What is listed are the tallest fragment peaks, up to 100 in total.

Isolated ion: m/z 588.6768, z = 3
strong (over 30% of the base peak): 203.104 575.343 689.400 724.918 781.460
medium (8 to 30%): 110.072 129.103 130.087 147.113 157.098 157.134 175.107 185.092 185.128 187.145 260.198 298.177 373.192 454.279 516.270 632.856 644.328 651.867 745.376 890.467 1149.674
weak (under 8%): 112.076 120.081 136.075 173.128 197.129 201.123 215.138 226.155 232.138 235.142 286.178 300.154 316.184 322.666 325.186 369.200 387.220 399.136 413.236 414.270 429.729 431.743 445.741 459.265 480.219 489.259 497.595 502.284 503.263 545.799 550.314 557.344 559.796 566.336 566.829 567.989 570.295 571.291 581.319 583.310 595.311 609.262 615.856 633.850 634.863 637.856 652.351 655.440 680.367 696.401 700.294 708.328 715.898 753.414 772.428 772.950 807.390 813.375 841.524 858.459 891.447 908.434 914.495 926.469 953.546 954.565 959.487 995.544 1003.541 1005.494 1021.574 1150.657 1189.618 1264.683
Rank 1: TTIAIDPVTRIEGHLK (99%)
Formula: C78H134N22O24 | Calculated monoisotopic mass: 1762.9941 Da | Error: +8.2 ppm | Cleavages seen: 11 of 15 | Order not shown by the fragments: P7-V8, T9-R10, G13-H14
Annotated peaks:
y1	147.11
y2	260.20
y4	454.28
y5	583.31
y6	696.40
y8	953.55
y10	1149.67
y10^2+	575.34
y11	1264.68
y11^2+	632.86
y12^2+	689.40
y13^2+	724.92
y14^2+	781.46
b2	203.10
b3	316.18
b4	387.22
y1-18	129.10
y1-17	130.09
y10-18^2+	566.34
y10-17^2+	566.83
y13-18^2+	715.90
y14-17^2+	772.95
b2-18	185.09
b3-18	298.18
a2	175.11
int IA-28	157.13
int VT-28	173.13
int IA	185.13
int TI-28	187.15
int PV	197.13
int VT	201.12
int TI	215.14
int TIA	286.18
int AID	300.15
Imm-H	110.07
Probably co-isolated: GVDAHEVVTLTGAFHGR, 3+, precursor 589.31. Ions: b2 157.10, y2 232.14, y3 369.20, b5 480.22, y4 516.27, b6 609.26, y6 644.33, b7 708.33, y7 745.38, y8 858.46

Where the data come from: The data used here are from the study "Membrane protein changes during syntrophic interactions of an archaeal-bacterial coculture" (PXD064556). Species in the dataset: Nitratidesulfovibrio vulgaris str. Hildenborough and Methanococcus maripaludis S2. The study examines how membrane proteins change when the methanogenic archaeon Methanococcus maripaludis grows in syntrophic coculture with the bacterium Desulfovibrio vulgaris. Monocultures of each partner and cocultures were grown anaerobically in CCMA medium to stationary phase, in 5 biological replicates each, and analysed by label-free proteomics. The sample: material: whole cells; medium: CCMA medium, anaerobic, 37 °C; time: stationary phase. The peptides result from digestion with trypsin. Fragmentation: HCD; instrument: Orbitrap Exploris 480.